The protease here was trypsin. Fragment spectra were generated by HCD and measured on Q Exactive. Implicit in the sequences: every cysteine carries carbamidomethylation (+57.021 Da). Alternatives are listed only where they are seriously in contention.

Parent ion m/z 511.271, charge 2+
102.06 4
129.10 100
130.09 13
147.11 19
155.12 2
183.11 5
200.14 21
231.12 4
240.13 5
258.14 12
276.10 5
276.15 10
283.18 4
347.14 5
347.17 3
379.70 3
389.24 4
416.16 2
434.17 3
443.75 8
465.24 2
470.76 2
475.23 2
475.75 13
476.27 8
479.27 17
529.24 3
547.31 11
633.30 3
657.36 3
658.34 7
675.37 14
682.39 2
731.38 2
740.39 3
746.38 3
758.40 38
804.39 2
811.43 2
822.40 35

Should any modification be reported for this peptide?
Yes, the peptide has oxidation on M3.

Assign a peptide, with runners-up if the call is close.
AKM(+15.99)QASIEK
Estimated confidence: 0.99
Could also be: none

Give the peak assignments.
102.06 (immonium E), 129.10 (y1-H2O), 130.09 (y1-NH3), 147.11 (y1), 183.11 (b2-NH3), 200.14 (b2), 258.14 (y2-H2O), 276.10 (int. M(+15.99)Q), 276.15 (y2), 283.18 (b3-CH4SO), 347.14 (int. M(+15.99)QA), 347.17 (b3), 389.24 (y3), 434.17 (int. M(+15.99)QAS), 443.75 (y8-CH4SO++), 475.23 (b4), 475.75 (y8++), 476.27 (y4), 479.27 (precursor-CH4SO++), 529.24 (b5-NH3), 547.31 (y5), 633.30 (b6), 657.36 (y6-H2O), 658.34 (y6-NH3), 675.37 (y6), 682.39 (b7-CH4SO), 746.38 (b7), 758.40 (y7-CH4SO), 804.39 (y7-H2O), 811.43 (b8-CH4SO), 822.40 (y7)

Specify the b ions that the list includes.
b2, b3, b4, b6 and b7.

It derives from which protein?
Nucleophosmin (NPM1, P06748), residues 249 to 257.

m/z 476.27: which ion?
m/z 476.27: y4, the last 4 residues (SIEK), charge 1+.